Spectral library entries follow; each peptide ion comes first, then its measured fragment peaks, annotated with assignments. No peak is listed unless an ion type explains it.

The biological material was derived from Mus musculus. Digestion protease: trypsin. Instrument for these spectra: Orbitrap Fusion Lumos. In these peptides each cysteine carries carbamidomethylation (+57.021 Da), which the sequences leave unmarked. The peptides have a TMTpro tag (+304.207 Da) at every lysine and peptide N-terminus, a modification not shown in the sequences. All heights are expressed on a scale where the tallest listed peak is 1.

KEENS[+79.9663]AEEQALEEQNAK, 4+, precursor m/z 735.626
-----
mz 240.10 intens 0.218 "internal EQ-H2O"
mz 258.11 intens 0.118 "internal EQ"
mz 305.21 intens 0.140 "intact tag"
mz 451.32 intens 0.929 "y1"
mz 522.36 intens 0.648 "y2"
mz 619.37 intens 0.145 "y3-NH3"
mz 636.40 intens 0.558 "y3"
mz 737.52 intens 0.097 "b1"
mz 746.45 intens 0.095 "y4-H2O"
mz 747.43 intens 0.197 "y4-NH3"
mz 764.46 intens 0.166 "y4"
mz 893.50 intens 0.114 "y5"
mz 995.60 intens 0.140 "b3"
mz 1022.54 intens 0.121 "y6"
mz 1109.64 intens 0.265 "b4"
mz 1178.67 intens 0.459 "b5-H3PO4"
mz 1249.70 intens 0.855 "b6-H3PO4"
mz 1378.75 intens 0.877 "b7-H3PO4"
mz 1476.72 intens 0.824 "b7"
mz 1507.79 intens 0.756 "b8-H3PO4"
mz 1605.76 intens 0.668 "b8"
mz 1635.85 intens 0.962 "b9-H3PO4"
mz 1706.88 intens 0.944 "b10-H3PO4"
mz 1715.81 intens 0.098 "b9-H2O"
mz 1733.82 intens 0.789 "b9"
mz 1786.84 intens 0.201 "b10-H2O"
mz 1804.86 intens 1.000 "b10"
mz 1819.97 intens 0.169 "b11-H3PO4"
mz 1917.94 intens 0.118 "b11"
mz 1949.01 intens 0.113 "b12-H3PO4"
-----
ID confidence: very high

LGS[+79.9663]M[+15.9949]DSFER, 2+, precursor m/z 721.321
-----
mz 120.08 intens 0.155 "imm(F)"
mz 175.12 intens 0.655 "y1"
mz 287.14 intens 0.127 "y2-NH3"
mz 305.21 intens 0.364 "intact tag"
mz 390.30 intens 0.243 "a1"
mz 418.30 intens 0.393 "b1"
mz 451.23 intens 0.109 "y3"
mz 538.26 intens 1.000 "y4"
mz 544.34 intens 0.151 "b3-H3PO4"
mz 653.29 intens 0.112 "y5"
mz 689.32 intens 0.181 "precursor-CH4SO^2+"
mz 736.32 intens 0.128 "y6-CH4SO"
-----
ID confidence: very high

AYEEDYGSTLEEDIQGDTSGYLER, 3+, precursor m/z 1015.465
-----
mz 136.08 intens 0.359 "imm(Y)"
mz 175.12 intens 0.186 "y1"
mz 187.14 intens 0.051 "internal TL-CO"
mz 215.14 intens 0.071 "internal TL"
mz 243.13 intens 0.082 "internal LE"
mz 245.08 intens 0.058 "internal ED"
mz 304.16 intens 0.064 "y2"
mz 305.21 intens 0.052 "intact tag"
mz 348.26 intens 0.045 "a1"
mz 356.11 intens 0.085 "internal EED-H2O"
mz 374.12 intens 0.048 "internal EED"
mz 376.25 intens 0.187 "b1"
mz 417.25 intens 0.099 "y3"
mz 539.31 intens 0.176 "b2"
mz 580.31 intens 0.043 "y4"
mz 637.33 intens 0.101 "y5"
mz 668.36 intens 0.287 "b3"
mz 724.36 intens 0.101 "y6"
mz 797.40 intens 0.180 "b4"
mz 825.41 intens 0.374 "y7"
mz 894.42 intens 0.107 "b5-H2O"
mz 912.43 intens 1.000 "b5"
mz 940.43 intens 0.093 "y8"
mz 997.46 intens 0.485 "y9"
mz 1047.49 intens 0.056 "a6"
mz 1075.49 intens 0.247 "b6"
mz 1107.50 intens 0.056 "y10-H2O"
mz 1108.49 intens 0.130 "y10-NH3"
mz 1125.51 intens 0.314 "y10"
mz 1132.51 intens 0.243 "b7"
mz 1201.53 intens 0.098 "b8-H2O"
mz 1219.54 intens 0.082 "b8"
mz 1238.60 intens 0.152 "y11"
mz 1302.58 intens 0.172 "b9-H2O"
mz 1320.59 intens 0.052 "b9"
mz 1353.63 intens 0.139 "y12"
mz 1482.67 intens 0.094 "y13"
mz 1611.71 intens 0.080 "y14"
-----
ID confidence: very high

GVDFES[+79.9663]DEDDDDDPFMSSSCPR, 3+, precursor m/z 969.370
-----
mz 120.08 intens 0.146 "imm(F)"
mz 175.12 intens 0.108 "y1"
mz 217.13 intens 0.283 "internal PF-CO"
mz 231.06 intens 0.076 "internal DD"
mz 245.13 intens 0.159 "internal PF"
mz 255.14 intens 0.238 "y2-NH3"
mz 272.17 intens 0.332 "y2"
mz 305.21 intens 0.047 "intact tag"
mz 346.09 intens 0.071 "internal DDD"
mz 362.24 intens 0.156 "b1"
mz 432.20 intens 0.113 "y3"
mz 433.31 intens 0.081 "a2"
mz 461.30 intens 0.232 "b2"
mz 519.23 intens 0.127 "y4"
mz 576.33 intens 0.883 "b3"
mz 606.27 intens 0.318 "y5"
mz 693.30 intens 0.761 "y6"
mz 695.40 intens 0.110 "a4"
mz 723.40 intens 0.392 "b4"
mz 824.34 intens 0.562 "y7"
mz 852.44 intens 0.135 "b5"
mz 921.46 intens 0.074 "b6-H3PO4"
mz 971.41 intens 0.317 "y8"
mz 1036.49 intens 0.160 "b7-H3PO4"
mz 1050.44 intens 0.095 "y9-H2O"
mz 1068.46 intens 1.000 "y9"
mz 1165.53 intens 0.123 "b8-H3PO4"
mz 1183.48 intens 0.092 "y10"
mz 1280.56 intens 0.048 "b9-H3PO4"
mz 1298.51 intens 0.061 "y11"
mz 1740.66 intens 0.109 "b13-H3PO4"
-----
ID confidence: very high

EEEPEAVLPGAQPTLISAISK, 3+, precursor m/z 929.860
-----
mz 155.08 intens 0.134 "internal PG"
mz 181.10 intens 0.134 "internal PT-H2O"
mz 199.11 intens 0.114 "internal PT"
mz 226.12 intens 0.175 "internal QP"
mz 227.10 intens 0.118 "internal EP"
mz 294.18 intens 0.115 "internal PTL-H2O"
mz 298.14 intens 0.083 "internal PEA"
mz 305.21 intens 0.118 "intact tag"
mz 312.19 intens 0.098 "internal PTL"
mz 354.18 intens 0.495 "internal PGAQ"
mz 434.26 intens 0.140 "b1"
mz 451.32 intens 0.378 "y1"
mz 538.35 intens 0.606 "y2"
mz 563.30 intens 0.124 "b2"
mz 651.43 intens 0.312 "y3"
mz 664.35 intens 0.059 "a3"
mz 692.34 intens 0.946 "b3"
mz 722.47 intens 0.187 "y4"
mz 809.50 intens 0.454 "y5"
mz 918.44 intens 0.528 "b5"
mz 922.59 intens 0.192 "y6"
mz 961.48 intens 0.102 "a6"
mz 989.47 intens 1.000 "b6"
mz 1060.55 intens 0.094 "a7"
mz 1088.54 intens 0.979 "b7"
mz 1201.62 intens 0.919 "b8"
mz 1233.77 intens 0.306 "y9"
mz 1554.79 intens 0.084 "b12"
mz 1586.94 intens 0.115 "y13"
-----
ID confidence: very high

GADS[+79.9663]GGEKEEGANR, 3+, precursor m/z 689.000
-----
mz 175.12 intens 0.699 "y1"
mz 305.21 intens 0.433 "intact tag"
mz 417.22 intens 1.000 "y4"
mz 433.27 intens 0.340 "b2"
mz 546.26 intens 0.426 "y5"
mz 548.30 intens 0.633 "b3"
mz 617.32 intens 0.574 "b4-H3PO4"
mz 860.41 intens 0.312 "b7-H3PO4"
mz 1350.69 intens 0.750 "y10"
mz 1419.71 intens 0.489 "y11-H3PO4"
-----
ID confidence: very high